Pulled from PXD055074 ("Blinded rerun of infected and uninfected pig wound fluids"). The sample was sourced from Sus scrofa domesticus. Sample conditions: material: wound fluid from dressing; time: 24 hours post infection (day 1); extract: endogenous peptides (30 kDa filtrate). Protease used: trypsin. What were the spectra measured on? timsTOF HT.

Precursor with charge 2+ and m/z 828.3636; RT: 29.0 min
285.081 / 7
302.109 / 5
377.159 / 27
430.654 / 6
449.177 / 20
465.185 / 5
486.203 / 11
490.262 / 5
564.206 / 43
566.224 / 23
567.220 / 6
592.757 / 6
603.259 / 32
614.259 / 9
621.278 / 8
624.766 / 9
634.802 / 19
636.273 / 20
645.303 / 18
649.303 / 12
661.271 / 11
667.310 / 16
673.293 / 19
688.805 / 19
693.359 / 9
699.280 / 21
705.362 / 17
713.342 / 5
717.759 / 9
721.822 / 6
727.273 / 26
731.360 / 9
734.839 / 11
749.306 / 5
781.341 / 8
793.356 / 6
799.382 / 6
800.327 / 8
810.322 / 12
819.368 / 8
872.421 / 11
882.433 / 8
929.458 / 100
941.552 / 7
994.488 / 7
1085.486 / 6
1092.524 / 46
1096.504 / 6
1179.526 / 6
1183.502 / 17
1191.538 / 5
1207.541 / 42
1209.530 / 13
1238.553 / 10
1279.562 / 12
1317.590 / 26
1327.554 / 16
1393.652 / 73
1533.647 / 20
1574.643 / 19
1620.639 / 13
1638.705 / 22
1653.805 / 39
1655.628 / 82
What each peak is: y6 (603.26), y7 +K (731.36), y9 +TP (929.46), y10 +Y (1092.52), y11 +D (1207.54), y12 +W (1393.65), b3 +DFW (449.18), b4 +D (564.21), b5 +Y (727.27), b10 (1279.56), b11++ +P (688.81), y7-H2O (713.34), b6-H2O (810.32), b13-NH3 (1533.65), a5 (699.28), parent-H2O++ (819.37), internal-YTPK (490.26), internal-WDYT (566.22)
Best hit: DFWDYTPKPEPSSS - secure
Theoretical neutral mass: 1654.7151 Da
Explained intensity: 46%
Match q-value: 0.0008
Protein: Apolipoprotein C-III (APOC3, P27917)
Residues: 83-96
Peptide ends: one end was not made by the enzyme
Residues the ladder does not order: D1-F2, T6-P7, P9-E10